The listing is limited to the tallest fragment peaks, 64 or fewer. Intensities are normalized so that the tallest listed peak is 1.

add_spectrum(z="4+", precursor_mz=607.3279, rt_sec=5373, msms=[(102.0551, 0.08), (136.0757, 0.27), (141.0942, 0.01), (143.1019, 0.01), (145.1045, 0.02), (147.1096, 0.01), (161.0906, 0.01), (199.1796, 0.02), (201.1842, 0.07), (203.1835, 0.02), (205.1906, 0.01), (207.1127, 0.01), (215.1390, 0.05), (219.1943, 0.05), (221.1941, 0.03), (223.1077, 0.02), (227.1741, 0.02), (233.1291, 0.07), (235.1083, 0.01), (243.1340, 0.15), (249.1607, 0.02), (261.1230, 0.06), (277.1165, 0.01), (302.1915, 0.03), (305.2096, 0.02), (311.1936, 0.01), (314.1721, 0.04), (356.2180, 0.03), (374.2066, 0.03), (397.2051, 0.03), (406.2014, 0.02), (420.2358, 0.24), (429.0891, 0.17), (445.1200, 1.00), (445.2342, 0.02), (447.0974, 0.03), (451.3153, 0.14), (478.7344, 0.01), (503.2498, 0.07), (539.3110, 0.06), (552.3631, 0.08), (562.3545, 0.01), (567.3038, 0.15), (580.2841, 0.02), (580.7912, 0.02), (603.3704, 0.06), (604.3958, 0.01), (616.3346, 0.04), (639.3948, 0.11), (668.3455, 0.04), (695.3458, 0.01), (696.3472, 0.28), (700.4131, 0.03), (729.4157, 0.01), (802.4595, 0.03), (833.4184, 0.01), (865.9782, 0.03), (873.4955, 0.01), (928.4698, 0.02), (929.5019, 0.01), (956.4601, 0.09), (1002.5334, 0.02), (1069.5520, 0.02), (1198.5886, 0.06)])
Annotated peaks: 102.0551 [imm. E]; 136.0757 [imm. Y]; 305.2096 [whole tag]; 311.1936 [y3-H2O++]; 314.1721 [int(LEA)]; 356.2180 [int(LEI)]; 374.2066 [int(PYL)]; 406.2014 [int(YLE)]; 420.2358 [b1]; 451.3153 [y1]; 503.2498 [int(EPYL)]; 539.3110 [a2]; 552.3631 [y2]; 567.3038 [b2]; 616.3346 [int(PYLEI)]; 639.3948 [y3]; 668.3455 [a3]; 696.3472 [b3]; 729.4157 [int(PYLEIL)]; 802.4595 [y4]; 865.9782 [y12++]; 873.4955 [y5]; 928.4698 [a5]; 956.4601 [b5]; 1002.5334 [y6]; 1069.5520 [b6]; 1198.5886 [b7]
Candidate peptides:
1) (+304.21)-DFEPYLEILEAYSTK(+304.21), 99%
Formula: C99[13C]14H172N22[15N]2O34
Theoretical neutral mass: 2425.2878 Da
Precursor error: -2.2 ppm
Share of listed intensity explained: 48%
Protein match: Sphingosine-1-phosphate lyase 1 (Sgpl1, Q8CHN6)
Residues: 11-25
Order taken from the database: P4-Y5

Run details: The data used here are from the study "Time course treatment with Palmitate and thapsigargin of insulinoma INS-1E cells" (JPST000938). The sample comes from Rattus rattus. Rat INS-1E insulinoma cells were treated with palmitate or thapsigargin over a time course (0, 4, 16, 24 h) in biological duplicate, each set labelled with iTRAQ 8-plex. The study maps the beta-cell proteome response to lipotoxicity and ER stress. Conditions of this sample: material: INS-1E insulinoma cells; strain: INS-1E. The protein sample was treated with trypsin for digestion. Mass spectrometer: LTQ Orbitrap Velos. Fragmentation method: HCD.